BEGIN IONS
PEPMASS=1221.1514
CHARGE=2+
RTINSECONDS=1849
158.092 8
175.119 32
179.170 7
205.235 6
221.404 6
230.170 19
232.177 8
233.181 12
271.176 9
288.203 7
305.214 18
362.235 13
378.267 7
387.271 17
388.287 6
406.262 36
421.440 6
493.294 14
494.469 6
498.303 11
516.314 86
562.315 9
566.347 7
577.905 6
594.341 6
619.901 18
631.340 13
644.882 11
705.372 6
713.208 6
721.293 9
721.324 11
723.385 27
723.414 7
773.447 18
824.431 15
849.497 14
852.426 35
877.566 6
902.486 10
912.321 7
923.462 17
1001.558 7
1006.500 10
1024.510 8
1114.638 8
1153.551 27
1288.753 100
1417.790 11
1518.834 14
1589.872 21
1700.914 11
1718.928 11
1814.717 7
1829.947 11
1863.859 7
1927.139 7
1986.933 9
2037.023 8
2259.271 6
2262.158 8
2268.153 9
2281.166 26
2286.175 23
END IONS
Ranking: {"(tmtpro)-TSTEEATEPQK(tmtpro)DEVLR": "secure"}
PTMs: a TMTpro tag on the N-terminus and a TMTpro tag on K11
Calculated mass: 2440.2942 Da
Explained intensity: 69%
Cleavages seen: 13 of 15
Precursor neutral mass: 2440.288 Da
Residues whose order the peaks leave open: P9-K11
Labelled peaks:
y1+: 175.119
y2+: 288.203
y3+: 387.271
y4+: 516.314
y5+: 631.340
y8+: 1288.753
y8++: 644.882
y9+: 1417.790
y10+: 1518.834
y11+: 1589.872
y12+: 1718.928
b1+: 406.262
b2+: 493.294
b3+: 594.341
b4+: 723.385
b5+: 852.426
b6+: 923.462
b7+: 1024.510
b8+: 1153.551
y1-NH3+: 158.092
y2-NH3+: 271.176
y4-H2O+: 498.303
y12-H2O+: 1700.914
y13-H2O+: 1829.947
b4-H2O+: 705.372
b7-H2O+: 1006.500
b13-H2O+: 2037.023
a1+: 378.267
a3+: 566.347
a5+: 824.431
internal PQK(tmtpro)D: 773.447
internal PQK(tmtpro)DE: 902.486
internal PQK(tmtpro)DEV: 1001.558
intact tag: 305.214

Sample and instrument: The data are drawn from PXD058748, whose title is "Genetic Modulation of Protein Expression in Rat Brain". The sample was prepared from Rattus norvegicus. Experimental condition: material: whole brain. Protein digestion was performed with trypsin. Spectra were recorded on Orbitrap Fusion using HCD fragmentation.